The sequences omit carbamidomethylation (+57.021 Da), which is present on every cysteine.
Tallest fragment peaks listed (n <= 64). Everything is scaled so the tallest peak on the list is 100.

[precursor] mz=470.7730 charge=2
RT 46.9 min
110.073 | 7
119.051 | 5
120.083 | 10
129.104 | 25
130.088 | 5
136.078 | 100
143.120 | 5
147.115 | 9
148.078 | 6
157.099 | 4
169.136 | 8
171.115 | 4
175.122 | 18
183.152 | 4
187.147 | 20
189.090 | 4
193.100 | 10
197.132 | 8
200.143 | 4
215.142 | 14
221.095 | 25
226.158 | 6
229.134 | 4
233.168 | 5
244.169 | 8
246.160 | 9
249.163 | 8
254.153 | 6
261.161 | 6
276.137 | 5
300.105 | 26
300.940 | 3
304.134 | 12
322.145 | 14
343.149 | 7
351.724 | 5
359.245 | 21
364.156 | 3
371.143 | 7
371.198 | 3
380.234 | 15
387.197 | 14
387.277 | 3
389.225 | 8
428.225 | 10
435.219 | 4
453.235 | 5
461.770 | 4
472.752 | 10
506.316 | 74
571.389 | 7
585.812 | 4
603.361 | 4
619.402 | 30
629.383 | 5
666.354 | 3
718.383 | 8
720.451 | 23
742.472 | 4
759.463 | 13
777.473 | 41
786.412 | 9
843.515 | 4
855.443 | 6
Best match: YGTLFIAR, secure
Modifications: none | Chemical formula: C45H69N11O11 | Error: +14.5 ppm | Explained intensity: 63% | Backbone bonds with an ion: 7 of 7 | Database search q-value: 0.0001 | Organism: Brochothrix thermosphacta
Marked peaks: 120.083 F immonium, 136.078 Y immonium, 175.122 y1, 187.147 int TL-CO, 193.100 a2, 197.132 int TL-H2O, 215.142 int TL, 221.095 b2, 229.134 y2-NH3, 233.168 int LF-CO, 246.160 y2, 261.161 int LF, 304.134 b3-H2O, 322.145 b3, 351.724 y6-H2O++, 359.245 y3, 380.234 y7-H2O++, 461.770 precursor-H2O++, 506.316 y4, 619.402 y5, 720.451 y6, 759.463 y7-H2O, 777.473 y7

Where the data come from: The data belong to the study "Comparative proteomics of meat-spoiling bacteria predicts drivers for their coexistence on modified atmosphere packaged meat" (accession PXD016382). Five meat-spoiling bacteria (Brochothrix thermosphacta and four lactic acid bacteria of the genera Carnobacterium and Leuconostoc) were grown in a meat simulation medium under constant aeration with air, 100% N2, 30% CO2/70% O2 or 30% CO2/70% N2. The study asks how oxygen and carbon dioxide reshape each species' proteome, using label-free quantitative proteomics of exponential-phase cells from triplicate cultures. The sample: material: bacterial cells; medium: meat simulation medium; time: exponential growth phase. Cleaved with trypsin. Instrument used: Q Exactive HF-X. Fragmentation used: HCD.